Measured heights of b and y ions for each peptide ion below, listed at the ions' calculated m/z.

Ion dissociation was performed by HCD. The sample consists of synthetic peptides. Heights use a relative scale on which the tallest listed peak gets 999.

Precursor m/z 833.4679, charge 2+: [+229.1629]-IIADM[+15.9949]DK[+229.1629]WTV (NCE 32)
[
- 343.2543 (999) = b1
- 762.4711 (819) = y4
- 642.4024 (689) = b4
- 456.3383 (589) = b2
- 724.4046 (330) = b8^2
- 774.9285 (300) = b9^2
- 904.4647 (280) = b6
- 527.3754 (260) = b3
- 631.3649 (250) = b7^2
- 1323.6816 (180) = y9
- 1024.5334 (160) = y6
- 1447.8020 (150) = b8
- 1210.5975 (130) = y8
- 877.4981 (100) = y5
- 1139.5604 (60) = y7
- 219.1339 (20) = y2
]

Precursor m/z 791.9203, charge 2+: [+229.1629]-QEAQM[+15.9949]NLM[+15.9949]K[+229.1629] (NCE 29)
[
- 487.2714 (999) = b2
- 358.2288 (749) = b1
- 376.2757 (500) = y1
- 558.3085 (500) = b3
- 686.3671 (500) = b4
- 1096.5692 (500) = y7
- 1225.6118 (500) = y8
- 523.3112 (250) = y2
- 750.4381 (250) = y4
- 897.4735 (250) = y5
- 1025.5321 (250) = y6
- 1060.5294 (250) = b7
]

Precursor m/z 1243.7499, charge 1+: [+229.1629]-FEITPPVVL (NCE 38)
[
- 506.2812 (999) = b2
- 619.3653 (410) = b3
- 524.3442 (300) = y5
- 720.4130 (250) = b4
- 377.2386 (210) = b1
- 427.2915 (70) = y4
- 231.1703 (40) = y2
- 817.4657 (20) = b5
- 1013.5869 (10) = b7
]

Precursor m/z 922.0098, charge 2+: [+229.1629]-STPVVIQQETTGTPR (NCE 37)
[
- 418.2499 (999) = b2
- 317.2022 (719) = b1
- 713.4395 (539) = b5
- 614.3711 (430) = b4
- 1425.7697 (400) = y13
- 826.5236 (330) = b6
- 1130.5801 (290) = y10
- 1017.4960 (260) = y9
- 175.1190 (250) = y1
- 272.1717 (250) = y2
- 632.3362 (230) = y6
- 954.5822 (170) = b7
- 1229.6484 (160) = y11
- 430.2408 (140) = y4
- 889.4374 (130) = y8
- 1211.6833 (110) = b9
- 515.3027 (70) = b3
- 531.2885 (70) = y5
]

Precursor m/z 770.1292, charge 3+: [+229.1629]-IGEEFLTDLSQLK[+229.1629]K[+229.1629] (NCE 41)
[
- 658.3609 (999) = b4
- 376.2757 (989) = y1
- 587.8998 (939) = y6^2
- 343.2543 (789) = b1
- 805.4293 (779) = b5
- 529.3184 (649) = b3
- 1134.5880 (639) = b8
- 733.5336 (380) = y2
- 531.3578 (340) = y5^2
- 918.5134 (320) = b6
- 400.2757 (290) = b2
- 1061.7083 (280) = y5
- 846.6177 (240) = y3
- 423.8125 (220) = y3^2
- 487.8418 (220) = y4^2
- 983.5667 (180) = y13^2
- 1390.8669 (170) = y8
- 695.9371 (160) = y8^2
- 890.5347 (150) = y11^2
- 367.2704 (140) = y2^2
- 1174.7924 (120) = y6
- 1289.8193 (120) = y7
- 645.4133 (110) = y7^2
- 826.0134 (110) = y10^2
- 752.4792 (100) = y9^2
- 974.6763 (100) = y4
- 1247.6721 (90) = b9
- 1334.7041 (80) = b10
- 967.0560 (70) = b13^2
- 1019.5611 (70) = b7
- 1462.7627 (60) = b11
- 1503.9510 (50) = y9
- 1575.8468 (40) = b12
- 955.0560 (20) = y12^2
- 1651.0194 (20) = y10
]

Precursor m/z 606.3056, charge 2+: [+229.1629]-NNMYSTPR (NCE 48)
[
- 458.2561 (999) = b2
- 589.2966 (579) = b3
- 175.1190 (440) = y1
- 272.1717 (400) = y2
- 344.2131 (330) = b1
- 752.3599 (170) = b4
- 839.3919 (100) = b5
- 460.2514 (90) = y4
- 623.3148 (60) = y5
- 754.3552 (60) = y6
- 373.2194 (50) = y3
- 868.3982 (30) = y7
]

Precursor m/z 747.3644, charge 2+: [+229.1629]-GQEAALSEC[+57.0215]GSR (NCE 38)
[
- 686.3671 (999) = b5
- 479.2031 (919) = y4
- 175.1190 (739) = y1
- 544.2928 (729) = b3
- 615.3300 (619) = b4
- 287.1917 (569) = b1
- 799.4511 (569) = b6
- 415.2502 (519) = b2
- 950.4360 (430) = y9
- 1015.5258 (270) = b8
- 695.2777 (260) = y6
- 886.4832 (230) = b7
- 319.1725 (220) = y3
- 879.3989 (210) = y8
- 1079.4786 (170) = y10
- 808.3618 (160) = y7
- 1319.6099 (140) = b11
- 262.1510 (90) = y2
- 608.2457 (90) = y5
- 1207.5372 (80) = y11
- 1175.5564 (60) = b9
- 1232.5779 (40) = b10
]

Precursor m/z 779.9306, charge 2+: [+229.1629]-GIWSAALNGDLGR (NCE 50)
[
- 287.1917 (999) = b1
- 175.1190 (529) = y1
- 345.2245 (509) = y3
- 400.2757 (440) = b2
- 673.3871 (340) = b4
- 586.3550 (210) = b3
- 744.4242 (200) = b5
- 232.1404 (120) = y2
- 815.4613 (90) = b6
- 517.2729 (30) = y5
- 460.2514 (20) = y4
- 631.3158 (10) = y6
- 886.4741 (10) = y9
- 973.5061 (10) = y10
]